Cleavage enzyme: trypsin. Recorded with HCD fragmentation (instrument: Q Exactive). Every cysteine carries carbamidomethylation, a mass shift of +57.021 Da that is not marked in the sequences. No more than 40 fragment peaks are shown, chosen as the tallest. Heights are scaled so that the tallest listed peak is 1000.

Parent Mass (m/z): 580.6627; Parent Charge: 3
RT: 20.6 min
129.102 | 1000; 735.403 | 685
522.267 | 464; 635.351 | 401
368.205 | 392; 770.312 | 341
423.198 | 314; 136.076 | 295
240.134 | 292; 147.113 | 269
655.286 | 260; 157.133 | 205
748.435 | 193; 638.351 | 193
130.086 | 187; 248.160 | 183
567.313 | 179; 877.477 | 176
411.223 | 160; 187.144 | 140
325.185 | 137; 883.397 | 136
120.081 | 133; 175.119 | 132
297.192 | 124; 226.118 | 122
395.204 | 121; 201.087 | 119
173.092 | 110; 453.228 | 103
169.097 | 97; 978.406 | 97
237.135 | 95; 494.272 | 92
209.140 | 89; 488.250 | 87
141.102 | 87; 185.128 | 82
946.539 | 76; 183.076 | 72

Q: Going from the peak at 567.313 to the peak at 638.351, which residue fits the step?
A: Measured gap 71.038 versus residue mass 71.037: a match to alanine (A).

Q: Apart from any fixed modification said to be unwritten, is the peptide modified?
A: Yes. The peptide carries the following: deamidation on N1.

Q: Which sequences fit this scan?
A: N[+0.9840]GLHVLIEKPAGVYTK
Estimated probability: 95%

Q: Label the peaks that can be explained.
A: y1-H2O 129.10 | y1-NH3 130.09 | Y immonium 136.08 | internal PA-CO 141.10 | y1 147.11 | internal PA 169.10 | internal HV-CO 209.14 | internal PAG 226.12 | internal HV 237.14 | y2 248.16 | internal KPA 297.19 | internal PAGV 325.19 | y7^2+ 368.21 | a4 395.20 | y3 411.22 | b4 423.20 | internal PAGVY 488.25 | a5 494.27 | b5 522.27 | y5 567.31 | b6 635.35 | y6 638.35 | y7 735.40 | b7 748.44 | b8 877.48

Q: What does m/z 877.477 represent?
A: The identity of the m/z 877.477 peak is b8: the first 8 residues (NGLHVLIE), charge 1+.

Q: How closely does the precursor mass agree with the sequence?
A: We calculate m/z 580.6612, so the error is +2.6 ppm.